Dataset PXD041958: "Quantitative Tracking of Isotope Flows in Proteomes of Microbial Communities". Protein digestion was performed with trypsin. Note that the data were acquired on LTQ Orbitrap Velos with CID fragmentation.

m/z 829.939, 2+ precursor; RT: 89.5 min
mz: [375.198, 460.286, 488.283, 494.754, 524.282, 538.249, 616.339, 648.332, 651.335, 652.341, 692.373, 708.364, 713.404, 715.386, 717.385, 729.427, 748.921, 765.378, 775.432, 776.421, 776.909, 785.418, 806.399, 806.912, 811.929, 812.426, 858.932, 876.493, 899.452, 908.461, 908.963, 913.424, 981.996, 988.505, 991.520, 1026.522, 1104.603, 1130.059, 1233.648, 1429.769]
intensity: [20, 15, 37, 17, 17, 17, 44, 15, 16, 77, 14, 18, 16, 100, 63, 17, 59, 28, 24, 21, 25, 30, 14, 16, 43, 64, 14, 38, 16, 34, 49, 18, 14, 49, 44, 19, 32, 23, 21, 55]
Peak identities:
715.386,y12^2+
1429.769,y12
616.339,y5
991.520,y8
876.493,y7
488.283,y4
1104.603,y9
785.418,b13^2+
765.378,b7-H2O
776.909,b13-NH3^2+
1233.648,y10
375.198,y3
1026.522,b9-NH3
913.424,b8-NH3
729.427,y6
538.249,b5-NH3
651.335,b6-NH3
Suggested sequence: QTPVELDFLQIERA
Confidence: confident
Runners-up: none
PTMs: none; Chemical formula: C74H119N19O24; Theoretical neutral mass: 1657.8675 Da; Bonds covered: 10 of 13